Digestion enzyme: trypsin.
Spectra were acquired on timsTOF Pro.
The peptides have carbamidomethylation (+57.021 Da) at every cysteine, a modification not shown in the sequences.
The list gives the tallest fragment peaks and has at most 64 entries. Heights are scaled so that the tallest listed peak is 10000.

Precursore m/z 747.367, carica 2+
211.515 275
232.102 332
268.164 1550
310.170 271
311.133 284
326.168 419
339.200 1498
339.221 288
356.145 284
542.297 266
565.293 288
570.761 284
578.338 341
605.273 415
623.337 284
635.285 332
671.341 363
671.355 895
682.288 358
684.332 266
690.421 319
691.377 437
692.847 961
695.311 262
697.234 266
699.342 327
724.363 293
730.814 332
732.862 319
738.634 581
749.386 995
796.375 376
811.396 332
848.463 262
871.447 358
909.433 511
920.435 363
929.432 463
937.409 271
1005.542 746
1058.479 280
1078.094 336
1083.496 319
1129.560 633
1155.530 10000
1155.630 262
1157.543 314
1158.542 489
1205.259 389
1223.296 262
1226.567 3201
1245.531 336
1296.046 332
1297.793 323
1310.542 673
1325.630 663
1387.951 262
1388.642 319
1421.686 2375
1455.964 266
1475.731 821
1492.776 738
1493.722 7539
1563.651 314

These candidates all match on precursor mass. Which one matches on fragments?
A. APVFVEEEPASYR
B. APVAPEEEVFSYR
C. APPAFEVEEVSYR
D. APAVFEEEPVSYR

B: APVAPEEEVFSYR. b and y ions matched: 3 for A, 9 for B, 2 for C and 3 for D.

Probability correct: 99%
Fragment annotation: 268.16 b3, 339.20 b4, 356.15 internal PEE, 565.29 b6, 605.27 y10-NH3++, 671.36 y5, 929.43 y7, 1058.48 y8, 1155.53 y9, 1226.57 y10, 1325.63 y11, 1493.72 parent